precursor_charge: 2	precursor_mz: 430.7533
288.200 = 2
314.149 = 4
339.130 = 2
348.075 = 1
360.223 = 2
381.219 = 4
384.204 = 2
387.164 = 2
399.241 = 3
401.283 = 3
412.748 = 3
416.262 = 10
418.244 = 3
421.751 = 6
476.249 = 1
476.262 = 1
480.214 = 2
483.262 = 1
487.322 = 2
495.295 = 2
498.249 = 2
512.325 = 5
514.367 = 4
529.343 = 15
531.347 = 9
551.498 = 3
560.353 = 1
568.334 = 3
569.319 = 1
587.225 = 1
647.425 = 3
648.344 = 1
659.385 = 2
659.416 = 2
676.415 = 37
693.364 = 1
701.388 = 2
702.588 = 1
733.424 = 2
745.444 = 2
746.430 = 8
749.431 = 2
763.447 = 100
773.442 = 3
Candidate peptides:
#1 PSFIQIR: high, 95%
#2 PSFLQLR: very low, 5%
Leucine and isoleucine cannot be told apart here.
Molecular formula: C40H65N11O10 | Calculated mass: 859.4916 Da | Error: +0.5 ppm | Backbone bonds with an ion: 5 of 6 | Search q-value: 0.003 | Precursor neutral mass: 859.492 Da | Order taken from the database: I6-R7
Labelled peaks under the best match:
763.447  y6
676.415  y5
529.343  y4
416.262  y3
421.751  p-H2O²⁺
314.149  b3-H2O
659.385  y5-NH3
288.200  y2
476.249  int. SFIQ

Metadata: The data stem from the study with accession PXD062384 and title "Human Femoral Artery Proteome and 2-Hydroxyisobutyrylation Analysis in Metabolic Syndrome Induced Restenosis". Organism of origin: Homo sapiens. Cleaved with trypsin. For these measurements the instrument was timsTOF Pro. Fragment m/z values are singly charged equivalents where a charge could be assigned, and as recorded otherwise.